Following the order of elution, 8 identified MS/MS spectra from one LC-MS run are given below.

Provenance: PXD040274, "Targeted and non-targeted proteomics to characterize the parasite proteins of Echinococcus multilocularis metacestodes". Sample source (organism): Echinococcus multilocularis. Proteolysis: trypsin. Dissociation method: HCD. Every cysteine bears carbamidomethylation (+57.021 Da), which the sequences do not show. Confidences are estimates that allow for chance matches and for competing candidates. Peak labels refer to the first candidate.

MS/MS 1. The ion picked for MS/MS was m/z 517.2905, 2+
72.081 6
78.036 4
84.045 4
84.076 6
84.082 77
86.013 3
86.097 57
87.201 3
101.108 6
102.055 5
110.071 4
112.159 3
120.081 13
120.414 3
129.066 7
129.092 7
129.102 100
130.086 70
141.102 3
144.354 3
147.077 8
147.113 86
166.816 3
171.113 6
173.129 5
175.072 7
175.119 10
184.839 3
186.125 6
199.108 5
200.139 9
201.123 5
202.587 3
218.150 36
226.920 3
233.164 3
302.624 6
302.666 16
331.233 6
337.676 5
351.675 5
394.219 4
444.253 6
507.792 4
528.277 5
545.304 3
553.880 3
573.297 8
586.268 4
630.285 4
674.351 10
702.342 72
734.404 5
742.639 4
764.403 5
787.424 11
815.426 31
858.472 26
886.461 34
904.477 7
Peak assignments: y1 +K = 147.113, y2 +A = 218.150, y3 +L = 331.233, b2 +SS = 175.072, b4 +LR = 444.253, b5 +E = 573.297, b6 +E = 702.342, b6(2+) = 351.675, b7 +L = 815.426, b8 +A = 886.461, y1-H2O = 129.102, y1-NH3 = 130.086, y2-H2O = 200.139, y2-NH3 = 201.123, a2 = 147.077, a5 = 545.304, a6 = 674.351, a8 = 858.472, int(LREE) = 528.277, imm. E-H2O = 84.045, imm. K-NH3 = 84.082, imm. L/I = 86.097, imm. K = 101.108, imm. E = 102.055
Possible peptides:
* SSLREELAK via the M+1 peak - 0.99
Intensity explained: 78% | Bonds covered: 6 of 8 | Taxon: Echinococcus multilocularis

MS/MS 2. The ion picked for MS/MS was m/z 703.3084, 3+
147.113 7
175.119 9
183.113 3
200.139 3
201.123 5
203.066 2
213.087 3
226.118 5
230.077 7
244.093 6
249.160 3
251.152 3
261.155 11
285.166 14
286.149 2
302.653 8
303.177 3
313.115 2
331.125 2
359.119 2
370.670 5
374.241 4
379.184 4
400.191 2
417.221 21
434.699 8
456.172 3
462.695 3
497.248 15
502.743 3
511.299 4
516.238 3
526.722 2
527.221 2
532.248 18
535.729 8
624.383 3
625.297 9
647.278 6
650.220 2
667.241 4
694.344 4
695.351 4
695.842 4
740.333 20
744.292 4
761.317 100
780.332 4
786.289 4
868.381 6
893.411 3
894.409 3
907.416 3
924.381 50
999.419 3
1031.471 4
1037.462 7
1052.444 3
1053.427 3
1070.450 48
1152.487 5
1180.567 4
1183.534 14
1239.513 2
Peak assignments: y1 +R = 175.119, y2 +Q = 303.177, y3 +N = 417.221, y4 +D = 532.248, y5 +D = 647.278, y7 +GG = 761.317, y8 +Y = 924.381, y8(2+) = 462.695, y9 +L = 1037.462, y10 +D = 1152.487, y11 +S = 1239.513, b3 +AGR = 285.166, b5 +PD = 497.248, b7 +QD = 740.333, b7(2+) = 370.670, b8 +Q = 868.381, b8(2+) = 434.699, b10 +SD = 1070.450, b10(2+) = 535.729, b11 +L = 1183.534, y2-NH3 = 286.149, y3-NH3 = 400.191, y7-NH3 = 744.292, b10-H2O = 1052.444, b10-NH3 = 1053.427, b10-H2O(2+) = 526.722, b10-NH3(2+) = 527.221, int(SD) = 203.066, int(PD) = 213.087, int(DN) = 230.077, int(DQ) = 244.093, int(DQS-H2O) = 313.115, int(DQS) = 331.125, int(DQD) = 359.119, int(PDQD) = 456.172
Possible peptides:
* AGRPDQDQSDLYGGDDNQR via the M+1 peak - 0.99
Intensity explained: 77% | Bonds covered: 13 of 18 | Taxon: Echinococcus multilocularis

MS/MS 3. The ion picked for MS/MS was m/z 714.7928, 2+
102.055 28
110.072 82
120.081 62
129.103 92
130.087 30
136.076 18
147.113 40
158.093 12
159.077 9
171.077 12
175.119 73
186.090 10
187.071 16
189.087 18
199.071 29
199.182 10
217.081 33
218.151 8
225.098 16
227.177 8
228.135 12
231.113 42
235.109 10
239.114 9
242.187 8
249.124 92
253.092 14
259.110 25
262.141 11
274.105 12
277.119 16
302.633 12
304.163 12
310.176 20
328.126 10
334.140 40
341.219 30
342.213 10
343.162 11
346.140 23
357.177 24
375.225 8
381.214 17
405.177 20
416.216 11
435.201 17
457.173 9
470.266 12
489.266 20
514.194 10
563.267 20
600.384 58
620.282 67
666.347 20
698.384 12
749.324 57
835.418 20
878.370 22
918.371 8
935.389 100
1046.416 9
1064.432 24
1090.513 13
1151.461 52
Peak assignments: y1 +R = 175.119, y2 +E = 304.163, y3 +M = 435.201, y5 +GQ = 620.282, y6 +E = 749.324, y7 +E = 878.370, y8 +G = 935.389, y9 +E = 1064.432, y10 +S = 1151.461, b2 +EF = 277.119, y1-NH3 = 158.093, y8-NH3 = 918.371, y9-H2O = 1046.416, b2-H2O = 259.110, b3-H2O = 346.140, a1 = 102.055, a2 = 249.124, int(EG-CO) = 159.077, int(EG) = 187.071, int(SE-CO) = 189.087, int(SE-H2O) = 199.071, int(SE) = 217.081, int(FS) = 235.109, int(SEG) = 274.105, imm. F = 120.081
Possible peptides:
* EFSEGEEGQMER via the M+1 peak - 0.99
Intensity explained: 50% | Bonds covered: 9 of 11 | Taxon: Echinococcus multilocularis

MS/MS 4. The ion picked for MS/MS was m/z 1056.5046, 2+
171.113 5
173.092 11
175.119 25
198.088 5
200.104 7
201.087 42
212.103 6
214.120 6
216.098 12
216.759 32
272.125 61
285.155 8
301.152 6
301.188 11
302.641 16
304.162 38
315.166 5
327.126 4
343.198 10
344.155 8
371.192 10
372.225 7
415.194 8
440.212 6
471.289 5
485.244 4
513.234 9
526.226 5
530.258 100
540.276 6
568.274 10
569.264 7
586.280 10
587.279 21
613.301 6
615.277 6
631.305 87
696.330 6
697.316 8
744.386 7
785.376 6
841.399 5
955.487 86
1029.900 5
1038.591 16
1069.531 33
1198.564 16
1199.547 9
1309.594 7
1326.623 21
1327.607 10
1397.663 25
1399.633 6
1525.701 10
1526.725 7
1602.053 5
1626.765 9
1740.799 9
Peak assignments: y1 +R = 175.119, y2 +E = 304.162, y4 +PE = 530.258, y5 +T = 631.305, y6 +I = 744.386, y8 +PN = 955.487, y9 +N = 1069.531, y10 +E = 1198.564, y11 +Q = 1326.623, y12 +A = 1397.663, y13 +Q = 1525.701, y14 +T = 1626.765, y15 +N = 1740.799, b2 +AE = 201.087, b3 +A = 272.125, b4 +V = 371.192, b5 +N = 485.244, b6 +T = 586.280, b8 +QA = 785.376, y3-H2O = 415.194, y4-NH3 = 513.234, y5-H2O = 613.301, y7-NH3 = 841.399, y11-NH3 = 1309.594, b6-H2O = 568.274, b6-NH3 = 569.264, b7-H2O = 696.330, b7-NH3 = 697.316, a2 = 173.092, a4 = 343.198, int(AV) = 171.113, int(NT-H2O) = 198.088, int(QA) = 200.104, int(NP) = 212.103, int(VN) = 214.120, int(NT) = 216.098, int(AVN) = 285.155, int(TQA) = 301.152, int(VNT) = 315.166, int(NTQ) = 344.155, b6+i = 587.279
Possible peptides:
* AEAVNTQAQENPNITPEER via the M+1 peak - 0.99
Intensity explained: 83% | Bonds covered: 15 of 18 | Taxon: Echinococcus multilocularis

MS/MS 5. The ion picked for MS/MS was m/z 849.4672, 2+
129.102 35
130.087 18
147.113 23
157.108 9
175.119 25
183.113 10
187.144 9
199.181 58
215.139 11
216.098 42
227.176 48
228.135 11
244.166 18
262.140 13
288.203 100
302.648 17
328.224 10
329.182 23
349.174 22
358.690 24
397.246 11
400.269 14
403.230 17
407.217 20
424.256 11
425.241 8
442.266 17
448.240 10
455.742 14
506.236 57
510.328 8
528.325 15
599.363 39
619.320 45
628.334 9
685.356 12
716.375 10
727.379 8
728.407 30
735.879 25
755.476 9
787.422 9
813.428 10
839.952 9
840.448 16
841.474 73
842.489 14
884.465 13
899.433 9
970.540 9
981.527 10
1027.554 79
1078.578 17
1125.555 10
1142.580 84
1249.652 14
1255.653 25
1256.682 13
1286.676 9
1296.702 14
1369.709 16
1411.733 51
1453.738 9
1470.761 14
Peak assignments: y1 +K = 147.113, y2 +P = 244.166, y3 +R = 400.269, y4 +Q = 528.325, y5 +A = 599.363, y6 +E = 728.407, y8 +EL = 970.540, y9 +G = 1027.554, y10 +D = 1142.580, y11 +L = 1255.653, y11(2+) = 628.334, y12 +N = 1369.709, y12(2+) = 685.356, y13 +T = 1470.761, y13(2+) = 735.879, b2 +LL = 227.176, b3 +T = 328.224, b4 +N = 442.266, b13(2+) = 727.379, y1-H2O = 129.102, y1-NH3 = 130.087, y10-NH3 = 1125.555, b4-H2O = 424.256, b4-NH3 = 425.241, a2 = 199.181, p-H2O(2+) = 839.952, p-NH3(2+) = 840.448, int(LT-CO) = 187.144, int(LT) = 215.139, int(TN) = 216.098, int(NL) = 228.135, int(LTN) = 329.182
Possible peptides:
* LLTNLDGELEAQRPK via the M+1 peak - 0.99
Intensity explained: 52% | Bonds covered: 12 of 14 | Taxon: Echinococcus multilocularis

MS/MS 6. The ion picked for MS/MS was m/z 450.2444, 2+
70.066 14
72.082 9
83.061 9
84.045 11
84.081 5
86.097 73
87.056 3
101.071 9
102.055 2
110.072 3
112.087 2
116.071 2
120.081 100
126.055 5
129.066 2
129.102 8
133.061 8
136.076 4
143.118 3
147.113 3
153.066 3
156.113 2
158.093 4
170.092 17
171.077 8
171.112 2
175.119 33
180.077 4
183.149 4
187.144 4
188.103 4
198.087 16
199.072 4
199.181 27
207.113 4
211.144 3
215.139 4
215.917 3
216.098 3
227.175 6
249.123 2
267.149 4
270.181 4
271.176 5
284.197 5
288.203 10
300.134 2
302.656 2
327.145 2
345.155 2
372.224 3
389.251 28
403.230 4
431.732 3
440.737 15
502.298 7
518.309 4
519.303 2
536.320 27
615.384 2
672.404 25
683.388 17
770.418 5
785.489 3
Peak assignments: y1 +R = 175.119, y2 +L = 288.203, y3 +T = 389.251, y4 +F = 536.320, y5 +F = 683.388, y6 +S = 770.418, b2 +QS = 216.098, y1-NH3 = 158.093, y2-NH3 = 271.176, y3-NH3 = 372.224, y4-H2O = 518.309, b2-H2O = 198.087, b2-NH3 = 199.072, b3-H2O = 345.155, a1 = 101.071, a2 = 188.103, p-H2O(2+) = 440.737, int(TL-CO) = 187.144, int(TL) = 215.139, int(FT) = 249.123, imm. Q-NH3 = 84.045, imm. L/I = 86.097, imm. R-NH3 = 112.087, imm. F = 120.081
Possible peptides:
* QSFFTLR via the M+1 peak - 0.99
Intensity explained: 63% | Bonds covered: 6 of 6 | Taxon: Echinococcus multilocularis

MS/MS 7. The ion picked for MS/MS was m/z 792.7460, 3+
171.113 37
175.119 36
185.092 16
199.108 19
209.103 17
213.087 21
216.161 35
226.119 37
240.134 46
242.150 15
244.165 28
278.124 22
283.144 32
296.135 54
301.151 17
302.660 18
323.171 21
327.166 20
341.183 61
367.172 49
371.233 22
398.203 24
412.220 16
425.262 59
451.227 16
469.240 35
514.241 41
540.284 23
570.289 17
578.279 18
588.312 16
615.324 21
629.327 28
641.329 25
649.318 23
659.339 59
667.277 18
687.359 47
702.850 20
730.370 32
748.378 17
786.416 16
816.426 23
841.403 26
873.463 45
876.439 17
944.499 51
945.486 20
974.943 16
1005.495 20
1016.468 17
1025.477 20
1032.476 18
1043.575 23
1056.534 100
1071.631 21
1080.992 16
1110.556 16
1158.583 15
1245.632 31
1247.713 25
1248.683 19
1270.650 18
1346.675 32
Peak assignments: y6 = 659.339, y7 +A = 730.370, b3 +SAH = 296.135, b4 +A = 367.172, b5 +F = 514.241, b11 = 1110.556, b12(2+) +F = 629.327, b13(2+) +F = 702.850, y3-H2O = 301.151, y6-H2O = 641.329, y8-NH3 = 841.403, b3-H2O = 278.124, p-H2O(3+) = 786.416, int(PDK) = 341.183, int(APDK) = 412.220, int(PDKQ) = 469.240, int(PDKQT) = 570.289
Possible peptides:
* SAHAFKPSVGQFFIQAPDKQTA via the M+1 peak - 0.90
Intensity explained: 30% | Bonds covered: 8 of 21 | Taxon: Echinococcus multilocularis

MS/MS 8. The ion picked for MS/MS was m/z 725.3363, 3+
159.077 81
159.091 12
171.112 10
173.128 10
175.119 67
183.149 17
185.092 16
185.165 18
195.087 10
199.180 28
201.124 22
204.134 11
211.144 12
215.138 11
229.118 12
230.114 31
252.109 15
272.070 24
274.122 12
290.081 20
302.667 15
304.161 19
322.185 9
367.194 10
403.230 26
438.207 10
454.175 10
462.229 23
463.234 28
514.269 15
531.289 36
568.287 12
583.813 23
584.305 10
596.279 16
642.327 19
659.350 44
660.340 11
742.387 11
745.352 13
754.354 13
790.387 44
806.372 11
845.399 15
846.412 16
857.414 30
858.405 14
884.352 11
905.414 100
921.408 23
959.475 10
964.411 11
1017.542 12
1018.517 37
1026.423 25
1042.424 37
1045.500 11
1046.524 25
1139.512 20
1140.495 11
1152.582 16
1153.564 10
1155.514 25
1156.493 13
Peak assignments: y1 +R = 175.119, y2 +E = 304.161, y3 +V = 403.230, y4 +Q = 531.289, y5 +Q = 659.350, y6 +M = 790.387, y7 +D = 905.414, b2 +SA = 159.077, b3 +A = 230.114, b7 = 596.279, b10 +W(ox)ED = 1042.424, b11 +L = 1155.514, y5-NH3 = 642.327, a7 = 568.287, int(GH) = 195.087, int(DL-CO) = 201.124, int(DL) = 229.118, imm. W = 159.091
Possible peptides:
* SAAATGHW(ox)EDLIDMQQVER via the M+1 peak - 0.95
Intensity explained: 46% | Bonds covered: 12 of 18 | Taxon: Echinococcus multilocularis